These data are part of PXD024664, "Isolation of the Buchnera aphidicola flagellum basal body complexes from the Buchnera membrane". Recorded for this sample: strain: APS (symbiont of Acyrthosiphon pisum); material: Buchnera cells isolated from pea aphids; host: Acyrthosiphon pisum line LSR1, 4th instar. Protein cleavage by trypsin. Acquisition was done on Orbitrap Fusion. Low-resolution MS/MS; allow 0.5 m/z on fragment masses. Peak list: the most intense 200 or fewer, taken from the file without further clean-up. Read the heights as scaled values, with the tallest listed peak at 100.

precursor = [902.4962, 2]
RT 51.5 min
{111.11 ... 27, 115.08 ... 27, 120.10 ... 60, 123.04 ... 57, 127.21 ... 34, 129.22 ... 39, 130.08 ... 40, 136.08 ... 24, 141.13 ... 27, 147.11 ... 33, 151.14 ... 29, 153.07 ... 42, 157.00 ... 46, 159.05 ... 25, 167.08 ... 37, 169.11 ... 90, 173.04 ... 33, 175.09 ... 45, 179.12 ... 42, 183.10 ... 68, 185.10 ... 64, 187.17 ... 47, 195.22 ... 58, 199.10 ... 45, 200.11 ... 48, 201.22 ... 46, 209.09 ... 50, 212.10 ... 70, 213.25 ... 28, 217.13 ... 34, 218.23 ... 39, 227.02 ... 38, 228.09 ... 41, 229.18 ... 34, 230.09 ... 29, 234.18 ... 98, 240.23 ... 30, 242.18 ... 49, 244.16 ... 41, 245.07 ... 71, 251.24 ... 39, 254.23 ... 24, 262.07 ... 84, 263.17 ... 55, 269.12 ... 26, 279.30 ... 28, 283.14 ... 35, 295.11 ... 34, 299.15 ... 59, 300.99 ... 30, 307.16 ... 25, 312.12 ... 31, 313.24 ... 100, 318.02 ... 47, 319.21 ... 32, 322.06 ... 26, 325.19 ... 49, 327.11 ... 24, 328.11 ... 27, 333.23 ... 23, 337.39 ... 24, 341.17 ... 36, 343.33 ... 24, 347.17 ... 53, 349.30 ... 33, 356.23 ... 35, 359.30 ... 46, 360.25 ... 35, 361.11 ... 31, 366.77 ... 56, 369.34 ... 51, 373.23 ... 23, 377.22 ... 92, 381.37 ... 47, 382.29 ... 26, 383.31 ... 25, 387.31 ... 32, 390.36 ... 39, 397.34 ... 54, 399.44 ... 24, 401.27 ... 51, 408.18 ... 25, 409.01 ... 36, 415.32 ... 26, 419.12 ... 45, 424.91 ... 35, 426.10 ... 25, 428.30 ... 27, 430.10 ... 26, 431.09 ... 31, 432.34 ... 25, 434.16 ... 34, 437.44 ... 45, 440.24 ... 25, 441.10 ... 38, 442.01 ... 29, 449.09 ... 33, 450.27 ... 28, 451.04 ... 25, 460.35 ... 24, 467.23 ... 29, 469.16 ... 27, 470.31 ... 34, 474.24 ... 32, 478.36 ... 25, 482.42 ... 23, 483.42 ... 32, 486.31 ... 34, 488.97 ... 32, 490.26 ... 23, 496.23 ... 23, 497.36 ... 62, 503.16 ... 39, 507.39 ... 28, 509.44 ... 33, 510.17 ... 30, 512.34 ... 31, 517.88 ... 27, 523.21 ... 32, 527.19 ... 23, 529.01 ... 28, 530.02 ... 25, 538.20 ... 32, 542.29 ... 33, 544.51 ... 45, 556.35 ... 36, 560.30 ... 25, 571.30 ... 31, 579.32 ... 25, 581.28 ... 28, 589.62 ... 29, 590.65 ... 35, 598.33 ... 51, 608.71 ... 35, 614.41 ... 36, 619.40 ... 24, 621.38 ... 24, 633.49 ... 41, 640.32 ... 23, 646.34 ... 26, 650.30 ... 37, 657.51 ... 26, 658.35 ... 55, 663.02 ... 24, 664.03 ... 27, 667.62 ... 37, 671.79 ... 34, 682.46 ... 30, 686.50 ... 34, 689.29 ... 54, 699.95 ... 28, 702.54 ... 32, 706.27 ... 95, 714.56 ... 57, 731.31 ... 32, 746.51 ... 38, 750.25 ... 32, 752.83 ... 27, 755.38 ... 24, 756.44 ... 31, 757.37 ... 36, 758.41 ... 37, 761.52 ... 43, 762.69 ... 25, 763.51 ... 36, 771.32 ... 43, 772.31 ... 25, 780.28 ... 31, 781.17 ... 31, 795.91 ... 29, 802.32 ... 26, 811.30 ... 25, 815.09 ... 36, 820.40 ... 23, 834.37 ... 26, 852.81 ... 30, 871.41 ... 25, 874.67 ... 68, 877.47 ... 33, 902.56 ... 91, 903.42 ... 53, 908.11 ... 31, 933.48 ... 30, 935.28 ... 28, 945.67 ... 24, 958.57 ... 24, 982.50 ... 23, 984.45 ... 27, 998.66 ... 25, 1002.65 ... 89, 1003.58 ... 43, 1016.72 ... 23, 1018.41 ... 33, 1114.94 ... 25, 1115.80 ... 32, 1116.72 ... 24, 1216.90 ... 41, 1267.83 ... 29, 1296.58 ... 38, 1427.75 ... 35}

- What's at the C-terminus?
  Lysine, K.

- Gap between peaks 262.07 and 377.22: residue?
  The interval measures 115.15 and matches aspartate (D), residue mass 115.03.

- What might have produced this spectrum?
  NFDPNTIQISTLLSIK
P(correct): 99%

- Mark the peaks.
  147.11 [y1], 347.17 [y3], 460.35 [y4], 761.52 [y7], 874.67 [y8], 1002.65 [y9], 1115.80 [y10], 1216.90 [y11], 1427.75 [y13], 262.07 [b2], 377.22 [b3], 474.24 [b4], 689.29 [b6], 802.32 [b7], 234.18 [a2], 349.30 [a3], 560.30 [a5], 120.10 [immonium F], 762.69 [y7 isotope], 1003.58 [y9 isotope], 1116.72 [y10 isotope]

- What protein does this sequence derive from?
  Biotin synthase (bioB, P57378), residues 32 to 47.

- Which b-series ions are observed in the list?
  b2, b3, b4, b6 and b7.